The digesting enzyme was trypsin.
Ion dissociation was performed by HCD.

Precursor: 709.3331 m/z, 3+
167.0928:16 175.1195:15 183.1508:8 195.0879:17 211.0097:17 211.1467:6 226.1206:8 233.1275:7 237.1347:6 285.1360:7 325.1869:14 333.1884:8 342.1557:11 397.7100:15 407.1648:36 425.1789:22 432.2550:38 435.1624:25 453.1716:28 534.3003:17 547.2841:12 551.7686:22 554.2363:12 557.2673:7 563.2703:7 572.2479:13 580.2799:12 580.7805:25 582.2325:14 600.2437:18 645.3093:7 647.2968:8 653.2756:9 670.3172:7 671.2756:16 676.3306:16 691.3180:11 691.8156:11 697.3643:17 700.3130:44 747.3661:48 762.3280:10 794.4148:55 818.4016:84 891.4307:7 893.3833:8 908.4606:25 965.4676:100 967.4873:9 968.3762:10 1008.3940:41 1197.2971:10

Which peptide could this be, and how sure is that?
KDTSTNDMDPLNPYGSSKR
P(correct): 99%

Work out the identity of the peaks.
* 175.1195 = y1
* 226.1206 = b2-H2O
* 325.1869 = internal PLN
* 397.7100 = y7²⁺
* 534.3003 = y5
* 647.2968 = b6
* 697.3643 = y6
* 762.3280 = b7
* 794.4148 = y7
* 891.4307 = y8-NH3
* 908.4606 = y8
* 1008.3940 = b9

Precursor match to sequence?
m/z calculated: 709.3321. Resulting error: +1.4 ppm.

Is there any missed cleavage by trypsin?
Missed after K1 and K18; count 2.

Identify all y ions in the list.
y1, y5, y6, y7 and y8.